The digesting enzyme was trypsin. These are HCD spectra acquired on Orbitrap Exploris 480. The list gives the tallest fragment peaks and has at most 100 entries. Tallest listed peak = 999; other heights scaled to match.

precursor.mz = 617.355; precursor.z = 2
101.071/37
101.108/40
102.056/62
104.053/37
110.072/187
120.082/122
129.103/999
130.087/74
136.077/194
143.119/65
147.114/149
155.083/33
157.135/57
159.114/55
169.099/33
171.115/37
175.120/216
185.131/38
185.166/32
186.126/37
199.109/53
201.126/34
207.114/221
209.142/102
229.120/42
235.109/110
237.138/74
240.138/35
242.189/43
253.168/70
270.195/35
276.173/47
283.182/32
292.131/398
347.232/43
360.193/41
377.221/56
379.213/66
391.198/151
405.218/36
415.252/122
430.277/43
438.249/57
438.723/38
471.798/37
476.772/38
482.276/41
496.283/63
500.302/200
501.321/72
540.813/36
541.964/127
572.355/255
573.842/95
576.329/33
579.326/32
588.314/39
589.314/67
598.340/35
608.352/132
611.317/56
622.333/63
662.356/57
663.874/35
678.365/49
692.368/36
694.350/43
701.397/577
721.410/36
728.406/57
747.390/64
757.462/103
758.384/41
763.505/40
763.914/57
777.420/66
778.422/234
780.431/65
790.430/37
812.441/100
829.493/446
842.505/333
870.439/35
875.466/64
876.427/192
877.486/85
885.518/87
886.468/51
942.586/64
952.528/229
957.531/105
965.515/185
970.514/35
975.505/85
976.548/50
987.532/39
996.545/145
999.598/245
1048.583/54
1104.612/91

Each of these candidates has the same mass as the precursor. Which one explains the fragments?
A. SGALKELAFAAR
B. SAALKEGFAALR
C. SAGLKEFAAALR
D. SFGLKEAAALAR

D, peptide SFGLKEAAALAR.

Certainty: 99%
Fragment assignments: [(175.120, "y1"), (430.277, "y4"), (501.321, "y5"), (572.355, "y6"), (701.397, "y7"), (829.493, "y8"), (415.252, "y8++"), (942.586, "y9"), (471.798, "y9++"), (999.598, "y10"), (500.302, "y10++"), (573.842, "y11++"), (235.109, "b2"), (292.131, "b3"), (405.218, "b4"), (662.356, "b6"), (875.466, "b9"), (207.114, "a2"), (377.221, "a4"), (608.352, "prec-H2O++"), (101.108, "imm K"), (102.056, "imm E"), (120.082, "imm F")]
Probable co-eluting peptide: KFDPGILDTVK, charge 2, m/z 616.85; its peaks: y1 147.114, b2 276.173, y3 347.232, b3 391.198, y8 842.505, b8 886.468, y9 957.531